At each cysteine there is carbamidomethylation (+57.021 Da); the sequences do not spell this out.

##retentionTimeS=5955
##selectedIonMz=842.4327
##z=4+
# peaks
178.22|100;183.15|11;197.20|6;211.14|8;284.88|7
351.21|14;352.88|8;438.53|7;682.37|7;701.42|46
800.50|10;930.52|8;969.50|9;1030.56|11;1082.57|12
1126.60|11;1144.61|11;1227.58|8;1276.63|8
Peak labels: a2 at 183.15 | b2 at 211.14 | y7^2 at 351.21 | b6 at 682.37 | y7 at 701.42 | y8 at 800.50 | b8 at 969.50 | y10 at 1030.56 | b9 at 1082.57 | y11-H2O at 1126.60 | y11 at 1144.61
Top hit: LPPTLCTWLK[+114.0429]AMDPQDLQNTEVPIATTAK
P(correct): 0.90
Modified residues: a diglycine remnant of ubiquitin on K10
Precursor mass error: +0.5 ppm
Explained intensity: 49%
Bonds covered: 8 of 28
Source protein: Rab3 GTPase-activating protein non-catalytic subunit (RAB3GAP2, Q9H2M9)
Position in protein: 1331-1359
Measured neutral mass: 3365.702 Da

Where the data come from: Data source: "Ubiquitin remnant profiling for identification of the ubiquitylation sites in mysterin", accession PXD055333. Organism of origin: Homo sapiens. The sample: strain: HEK293T; material: cells; genotype: mysterin RING finger and RZ finger mutant (H4014N/H4509A) overexpression; extract: K-ε-GG ubiquitin remnant peptide enrichment. Digestion protease: trypsin. The peptide ions were fragmented by HCD; the mass spectrometer was Orbitrap Fusion Lumos.